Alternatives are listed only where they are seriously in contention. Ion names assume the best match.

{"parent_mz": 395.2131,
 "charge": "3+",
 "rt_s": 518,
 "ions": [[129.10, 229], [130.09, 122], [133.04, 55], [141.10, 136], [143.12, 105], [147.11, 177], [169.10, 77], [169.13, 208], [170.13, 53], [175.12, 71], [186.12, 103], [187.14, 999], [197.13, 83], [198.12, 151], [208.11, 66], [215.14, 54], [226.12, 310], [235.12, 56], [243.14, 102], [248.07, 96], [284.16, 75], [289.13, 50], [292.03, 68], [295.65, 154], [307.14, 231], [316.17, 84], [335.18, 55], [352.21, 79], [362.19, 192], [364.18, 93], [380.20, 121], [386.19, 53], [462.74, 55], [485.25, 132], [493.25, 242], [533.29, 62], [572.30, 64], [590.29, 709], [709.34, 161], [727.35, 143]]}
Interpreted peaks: 129.10 is y_1-H2O; 130.09 is y_1-NH3; 133.04 is imm. C(cam); 147.11 is y_1; 187.14 is a_2; 197.13 is b_2-H2O; 215.14 is b_2; 235.12 is HP internal; 243.14 is GK[+57.0215] internal; 248.07 is SC[+57.0215] internal; 284.16 is PVS internal; 289.13 is y_2-H2O; 295.65 is y_5 2+; 307.14 is y_2; 364.18 is y_6 2+; 380.20 is GK[+57.0215]H internal; 485.25 is y_8 2+; 493.25 is y_4; 590.29 is y_5; 709.34 is y_6-H2O; 727.35 is y_6
Peptide call: TLGK[+57.0215]HPVSC[+57.0215]K (favoured)
Observed mass: 1182.617 Da

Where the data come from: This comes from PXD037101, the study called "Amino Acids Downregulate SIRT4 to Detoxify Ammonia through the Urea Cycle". Species: Mus musculus. The digesting enzyme was trypsin. Tandem mass spectra were obtained on Orbitrap Fusion Lumos by means of HCD fragmentation.